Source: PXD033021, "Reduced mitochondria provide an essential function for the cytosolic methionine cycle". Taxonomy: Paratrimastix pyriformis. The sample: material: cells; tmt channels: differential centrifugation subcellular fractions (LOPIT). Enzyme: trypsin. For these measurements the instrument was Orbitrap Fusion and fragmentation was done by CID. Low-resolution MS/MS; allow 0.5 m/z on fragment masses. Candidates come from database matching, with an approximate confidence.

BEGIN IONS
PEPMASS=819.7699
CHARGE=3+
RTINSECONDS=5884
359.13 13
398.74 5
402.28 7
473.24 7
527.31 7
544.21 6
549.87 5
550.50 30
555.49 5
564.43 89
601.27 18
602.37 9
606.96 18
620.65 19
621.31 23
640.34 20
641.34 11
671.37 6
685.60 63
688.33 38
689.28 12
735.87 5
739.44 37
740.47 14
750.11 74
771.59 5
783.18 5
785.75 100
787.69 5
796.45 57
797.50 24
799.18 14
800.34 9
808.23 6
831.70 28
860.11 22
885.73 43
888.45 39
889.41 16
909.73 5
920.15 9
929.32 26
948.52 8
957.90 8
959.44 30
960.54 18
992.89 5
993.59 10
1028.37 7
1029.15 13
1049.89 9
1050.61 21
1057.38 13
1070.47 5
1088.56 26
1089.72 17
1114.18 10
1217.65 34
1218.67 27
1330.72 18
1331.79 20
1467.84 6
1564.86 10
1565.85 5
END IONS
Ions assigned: y4+ (402.28), y5+ +A (473.24), y6+ +A (544.21), y7+ +G (601.27), y8+ +S (688.33), y10+ +AE (888.45), y11+ +A (959.44), y12+ +E (1088.56), y13+ +E (1217.65), y14+ +L (1330.72), y15+ +H (1467.84), y16+ +P (1564.86), y16++ (783.18), y17++ +P (831.70), y18++ +G (860.11), y19++ +V (909.73), y19+++ (606.96), y22++ +PAL (1049.89), b1+ +[TMT6plex]-E (359.13), b4+ +PAL (640.34), b5+ +V (739.44), b6+ +G (796.45), b6++ (398.74), b9++ +PPH (564.43), b10++ +L (621.31), b11++ +E (685.60), b12++ +E (750.11), b13++ +A (785.75), b15++ +AE (885.73), b16++ +S (929.32), b19++ +GAA (1028.37), b20++ +G (1057.38), y8-NH3+ (671.37), y12-H2O+ (1070.47), b16-H2O++ (920.15), b17-H2O++ (948.52), y7+ isotope (602.37), b4+ isotope (641.34), y8+ isotope (689.28), b5+ isotope (740.47), b6+ isotope (797.50), y10+ isotope (889.41), y11+ isotope (960.54), y12+ isotope (1089.72), y13+ isotope (1218.67), y16+ isotope (1565.85)
Best hit: [TMT6plex]-EPALVGPPHLEEAAESGAAGIGR (prob. 0.99)
Molecular formula: C104[13C]4H174N29[15N]O35
Calculated mass: 2456.2862 Da
Intensity explained: 85%
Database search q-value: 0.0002
Source protein: FAD-dependent oxidoreductase (PAPYR_1887, A0ABQ8UW21)
Organism: Paratrimastix pyriformis
Stretches of unproven order: P2-L4, A14-E15, I21-R23